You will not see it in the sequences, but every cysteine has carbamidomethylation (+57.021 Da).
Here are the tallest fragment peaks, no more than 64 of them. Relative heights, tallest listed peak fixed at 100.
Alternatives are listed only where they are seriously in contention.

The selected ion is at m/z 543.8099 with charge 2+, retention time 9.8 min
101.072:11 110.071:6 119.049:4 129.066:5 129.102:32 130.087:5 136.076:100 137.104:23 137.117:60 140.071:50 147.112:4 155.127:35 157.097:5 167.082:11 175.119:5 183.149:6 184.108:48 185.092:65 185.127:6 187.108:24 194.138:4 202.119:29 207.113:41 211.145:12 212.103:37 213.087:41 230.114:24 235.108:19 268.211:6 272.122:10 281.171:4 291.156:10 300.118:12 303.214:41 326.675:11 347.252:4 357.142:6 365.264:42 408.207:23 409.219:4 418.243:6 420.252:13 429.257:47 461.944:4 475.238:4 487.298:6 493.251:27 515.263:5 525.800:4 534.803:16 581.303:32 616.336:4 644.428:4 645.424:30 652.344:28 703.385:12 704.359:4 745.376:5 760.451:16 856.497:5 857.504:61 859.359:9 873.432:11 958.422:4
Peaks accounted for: 155.127 (y1), 268.211 (y2), 365.264 (y3), 645.424 (y6), 760.451 (y7), 857.504 (y8), 429.257 (y8++), 230.114 (b2), 137.117 (y1-H2O), 347.252 (y3-H2O), 420.252 (y8-H2O++), 212.103 (b2-H2O), 213.087 (b2-NH3), 101.072 (a1), 202.119 (a2), 534.803 (precursor-H2O++), 281.171 (internal SGK[+8.0142]), 300.118 (internal PDS), 357.142 (internal PDSG), 493.251 (internal PDSGK[+8.0142])
Rank 1: QTPDSGK[+8.0142]PLK[+8.0142] 99%
Modified residues: a heavy SILAC label on K7 and a heavy SILAC label on K10 | Formula: C34[13C]12H79N9[15N]4O16 | Mass error: +0.1 ppm | Intensity explained: 42% | Bond coverage: 6 of 9 | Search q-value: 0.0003 | Protein match: Proliferation marker protein Ki-67 (MKI67, P46013) | Protein positions: 2948-2957 | Observed mass: 1085.605 Da

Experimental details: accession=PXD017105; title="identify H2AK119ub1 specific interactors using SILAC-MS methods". The biological source of the sample is Homo sapiens. Experimental condition: strain: HEK293T; material: nuclear extract pull-down; extract: mononucleosome pull-down, in-gel digest; bait: H2AK119ub1 mononucleosome and unmodified H2A mononucleosome mixed. Digestion of the proteins employed trypsin. The measurements used Q Exactive as the mass spectrometer and HCD for fragmentation.